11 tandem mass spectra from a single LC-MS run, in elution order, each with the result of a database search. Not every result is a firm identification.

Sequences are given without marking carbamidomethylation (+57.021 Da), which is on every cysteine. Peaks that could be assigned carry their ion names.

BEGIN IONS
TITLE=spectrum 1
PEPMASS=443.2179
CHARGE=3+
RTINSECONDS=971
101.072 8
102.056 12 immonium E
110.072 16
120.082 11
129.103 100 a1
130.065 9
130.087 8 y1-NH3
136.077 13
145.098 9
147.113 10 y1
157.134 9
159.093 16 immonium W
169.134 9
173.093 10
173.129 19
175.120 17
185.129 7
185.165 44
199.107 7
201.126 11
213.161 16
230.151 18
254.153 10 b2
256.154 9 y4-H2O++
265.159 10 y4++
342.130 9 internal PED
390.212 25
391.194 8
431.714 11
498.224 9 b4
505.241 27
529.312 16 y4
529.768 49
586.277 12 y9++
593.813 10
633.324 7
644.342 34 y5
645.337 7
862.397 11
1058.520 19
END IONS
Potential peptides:
* K(+27.99)PEDWDERPK | fairly confident
Explained intensity: 39%; Protein's organism: Homo sapiens; Order not shown by the fragments: E3-D4, E7-P9

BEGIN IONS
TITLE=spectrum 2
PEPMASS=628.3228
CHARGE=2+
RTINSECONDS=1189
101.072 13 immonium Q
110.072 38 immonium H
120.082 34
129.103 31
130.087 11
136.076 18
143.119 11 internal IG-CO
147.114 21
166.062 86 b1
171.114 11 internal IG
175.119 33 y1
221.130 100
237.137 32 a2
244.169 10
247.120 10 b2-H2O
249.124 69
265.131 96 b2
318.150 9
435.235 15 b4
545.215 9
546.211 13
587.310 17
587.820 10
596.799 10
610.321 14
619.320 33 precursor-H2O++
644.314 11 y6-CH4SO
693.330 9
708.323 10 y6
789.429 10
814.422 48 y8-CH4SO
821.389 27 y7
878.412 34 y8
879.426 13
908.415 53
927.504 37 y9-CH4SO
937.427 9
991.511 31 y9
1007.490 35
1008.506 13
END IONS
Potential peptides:
* (+27.99)-HVIGLQM(+15.99)GSNR | fairly confident
Explained intensity: 53%; Protein's organism: Homo sapiens; Order not shown by the fragments: Q6-N10

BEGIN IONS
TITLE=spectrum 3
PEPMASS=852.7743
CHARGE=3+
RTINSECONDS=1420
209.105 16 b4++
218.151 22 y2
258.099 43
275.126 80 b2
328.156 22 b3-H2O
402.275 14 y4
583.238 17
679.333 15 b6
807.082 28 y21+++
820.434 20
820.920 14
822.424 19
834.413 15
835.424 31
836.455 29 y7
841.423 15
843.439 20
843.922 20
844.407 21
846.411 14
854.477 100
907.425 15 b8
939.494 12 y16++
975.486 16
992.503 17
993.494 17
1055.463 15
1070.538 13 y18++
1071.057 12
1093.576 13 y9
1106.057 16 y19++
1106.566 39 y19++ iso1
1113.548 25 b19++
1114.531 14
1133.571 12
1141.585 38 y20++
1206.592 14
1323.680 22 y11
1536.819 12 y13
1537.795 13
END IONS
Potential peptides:
* HHAAYVNNLNVTEEKYQE(+14.02)ALAK | leaning
* HHAAYVNNLNVTEEK(+14.02)YQEALAK | doubtful
The doubt is over which residue is modified.
Protein's organism: Homo sapiens

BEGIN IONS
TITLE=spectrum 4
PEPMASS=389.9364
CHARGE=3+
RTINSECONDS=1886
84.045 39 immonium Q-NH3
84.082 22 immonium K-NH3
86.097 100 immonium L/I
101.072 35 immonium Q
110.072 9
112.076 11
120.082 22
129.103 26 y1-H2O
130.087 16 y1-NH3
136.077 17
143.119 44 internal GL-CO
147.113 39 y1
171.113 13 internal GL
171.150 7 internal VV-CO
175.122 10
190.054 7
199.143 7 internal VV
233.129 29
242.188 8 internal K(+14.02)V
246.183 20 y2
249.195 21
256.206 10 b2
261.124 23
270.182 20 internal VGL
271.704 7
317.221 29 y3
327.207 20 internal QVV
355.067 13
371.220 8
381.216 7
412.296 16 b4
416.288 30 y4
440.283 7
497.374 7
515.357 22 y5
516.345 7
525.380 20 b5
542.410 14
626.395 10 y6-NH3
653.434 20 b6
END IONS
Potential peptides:
* LK(+14.02)VGLQVVAVK | leaning

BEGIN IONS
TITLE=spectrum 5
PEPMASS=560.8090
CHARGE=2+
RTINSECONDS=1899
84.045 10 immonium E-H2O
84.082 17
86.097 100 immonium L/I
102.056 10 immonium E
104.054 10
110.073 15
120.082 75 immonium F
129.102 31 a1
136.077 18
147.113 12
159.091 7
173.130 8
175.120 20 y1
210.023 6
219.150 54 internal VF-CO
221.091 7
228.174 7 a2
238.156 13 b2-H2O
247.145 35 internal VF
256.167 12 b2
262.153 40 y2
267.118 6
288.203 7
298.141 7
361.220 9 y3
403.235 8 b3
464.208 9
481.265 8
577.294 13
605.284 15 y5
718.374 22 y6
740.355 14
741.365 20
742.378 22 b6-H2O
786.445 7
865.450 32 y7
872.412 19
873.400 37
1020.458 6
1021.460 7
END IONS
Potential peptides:
* K(+27.99)VFIEDVSR | doubtful
* (+27.99)-KVFIEDVSR | doubtful
The doubt is over which residue is modified.

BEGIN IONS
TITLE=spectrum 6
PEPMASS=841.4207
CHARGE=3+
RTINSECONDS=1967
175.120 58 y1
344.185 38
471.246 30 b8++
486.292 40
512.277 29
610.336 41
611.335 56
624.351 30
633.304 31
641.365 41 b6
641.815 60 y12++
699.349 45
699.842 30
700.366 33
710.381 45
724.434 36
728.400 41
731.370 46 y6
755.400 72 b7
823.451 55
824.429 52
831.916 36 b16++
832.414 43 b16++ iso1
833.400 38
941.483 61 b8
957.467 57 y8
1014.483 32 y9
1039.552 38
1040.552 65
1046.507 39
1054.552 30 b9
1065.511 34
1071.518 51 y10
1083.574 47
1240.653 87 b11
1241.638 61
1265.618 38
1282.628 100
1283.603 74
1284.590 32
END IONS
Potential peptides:
* K(+14.02)IDAAQNWLADPNGGPEGEEQIR | leaning
* KID(+14.02)AAQNWLADPNGGPEGEEQIR | doubtful
The doubt is over which residue is modified.
Protein's organism: Homo sapiens

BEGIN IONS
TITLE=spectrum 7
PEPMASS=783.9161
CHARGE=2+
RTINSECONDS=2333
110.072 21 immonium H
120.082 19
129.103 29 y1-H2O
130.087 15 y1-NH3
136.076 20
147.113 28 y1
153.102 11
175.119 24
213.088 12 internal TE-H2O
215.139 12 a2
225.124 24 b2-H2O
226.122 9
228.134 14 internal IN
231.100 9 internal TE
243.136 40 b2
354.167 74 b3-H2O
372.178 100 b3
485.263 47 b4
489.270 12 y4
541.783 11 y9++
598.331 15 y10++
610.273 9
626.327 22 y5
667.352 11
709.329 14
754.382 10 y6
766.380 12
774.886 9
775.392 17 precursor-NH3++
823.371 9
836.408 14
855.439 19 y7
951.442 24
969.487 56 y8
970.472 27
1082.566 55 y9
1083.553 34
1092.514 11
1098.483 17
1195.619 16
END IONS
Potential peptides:
* (+27.99)-LTEIINTQHENVK | fairly confident
Explained intensity: 69%; Protein's organism: Homo sapiens; Order not shown by the fragments: L1-T2, E10-V12

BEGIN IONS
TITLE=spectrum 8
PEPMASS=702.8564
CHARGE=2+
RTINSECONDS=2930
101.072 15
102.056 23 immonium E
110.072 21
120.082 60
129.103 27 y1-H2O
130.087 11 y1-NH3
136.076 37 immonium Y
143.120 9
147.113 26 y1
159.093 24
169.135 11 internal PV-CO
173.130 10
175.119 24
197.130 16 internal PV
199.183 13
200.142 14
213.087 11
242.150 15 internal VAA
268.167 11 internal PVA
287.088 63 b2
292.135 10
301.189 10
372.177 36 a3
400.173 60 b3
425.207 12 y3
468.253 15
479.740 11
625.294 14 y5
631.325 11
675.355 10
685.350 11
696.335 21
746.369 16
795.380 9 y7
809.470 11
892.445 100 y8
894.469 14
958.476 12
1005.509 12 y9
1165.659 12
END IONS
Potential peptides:
* (+27.99)-EEIIPVAAEYDK | fairly confident
Explained intensity: 57%; Protein's organism: Homo sapiens; Order not shown by the fragments: E1-E2, V6-A7, A8-E9, Y10-D11

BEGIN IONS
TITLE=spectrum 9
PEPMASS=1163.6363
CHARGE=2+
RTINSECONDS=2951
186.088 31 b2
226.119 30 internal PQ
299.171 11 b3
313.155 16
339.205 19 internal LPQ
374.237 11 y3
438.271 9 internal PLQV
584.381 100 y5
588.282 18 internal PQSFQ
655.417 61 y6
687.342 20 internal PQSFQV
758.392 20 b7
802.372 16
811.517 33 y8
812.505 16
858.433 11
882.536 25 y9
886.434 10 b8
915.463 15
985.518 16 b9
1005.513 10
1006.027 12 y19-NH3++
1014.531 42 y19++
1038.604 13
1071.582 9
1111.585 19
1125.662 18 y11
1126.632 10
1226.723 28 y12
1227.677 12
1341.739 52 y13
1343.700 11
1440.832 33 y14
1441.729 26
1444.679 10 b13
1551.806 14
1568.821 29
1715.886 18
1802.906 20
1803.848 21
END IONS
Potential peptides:
* ANLPQSFQVDTSK(+27.99)AGVAPLQVK | fairly confident
Explained intensity: 68%; Protein's organism: Homo sapiens; Order not shown by the fragments: A1-N2, P4-F7, S12-K13, G15-V16, P18-L19, Q20-K22

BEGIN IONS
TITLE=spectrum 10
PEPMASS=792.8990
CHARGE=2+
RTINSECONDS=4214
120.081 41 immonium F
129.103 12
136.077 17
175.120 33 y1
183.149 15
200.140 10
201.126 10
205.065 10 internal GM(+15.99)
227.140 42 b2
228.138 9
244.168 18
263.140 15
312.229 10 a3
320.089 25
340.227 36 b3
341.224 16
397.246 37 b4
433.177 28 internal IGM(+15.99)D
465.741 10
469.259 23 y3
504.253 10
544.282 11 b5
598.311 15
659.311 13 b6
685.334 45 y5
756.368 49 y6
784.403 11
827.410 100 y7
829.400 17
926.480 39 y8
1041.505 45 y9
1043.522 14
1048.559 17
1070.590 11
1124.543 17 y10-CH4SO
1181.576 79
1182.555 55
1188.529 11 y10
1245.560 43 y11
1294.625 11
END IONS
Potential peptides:
* (+27.99)-VVIGM(+15.99)DVAASEFFR | fairly confident
Explained intensity: 61%; Protein's organism: Homo sapiens; Order not shown by the fragments: V1-V2, S10-E11

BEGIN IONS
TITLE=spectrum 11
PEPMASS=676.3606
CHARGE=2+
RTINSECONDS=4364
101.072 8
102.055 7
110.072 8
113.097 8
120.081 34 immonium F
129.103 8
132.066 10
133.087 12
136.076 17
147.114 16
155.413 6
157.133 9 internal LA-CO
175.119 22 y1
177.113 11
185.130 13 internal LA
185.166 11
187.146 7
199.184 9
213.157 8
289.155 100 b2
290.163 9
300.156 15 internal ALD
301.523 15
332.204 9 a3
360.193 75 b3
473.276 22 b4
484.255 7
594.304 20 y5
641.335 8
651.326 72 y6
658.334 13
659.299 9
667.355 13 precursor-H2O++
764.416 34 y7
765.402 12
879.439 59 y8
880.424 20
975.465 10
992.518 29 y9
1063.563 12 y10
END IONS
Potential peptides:
* (+27.99)-FLALDLGGTNFR | fairly confident
Explained intensity: 68%; Order not shown by the fragments: F1-L2, G8-F11

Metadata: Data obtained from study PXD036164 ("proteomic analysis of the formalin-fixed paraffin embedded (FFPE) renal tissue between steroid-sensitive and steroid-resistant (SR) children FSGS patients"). This sample is of Homo sapiens origin. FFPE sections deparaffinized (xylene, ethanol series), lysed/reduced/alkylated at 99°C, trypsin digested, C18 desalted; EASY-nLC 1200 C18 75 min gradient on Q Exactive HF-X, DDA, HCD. Experimental condition: material: kidney biopsy, formalin-fixed paraffin-embedded; clinical group: focal segmental glomerulosclerosis (children). The sample was digested using trypsin. Method used for fragmentation: HCD.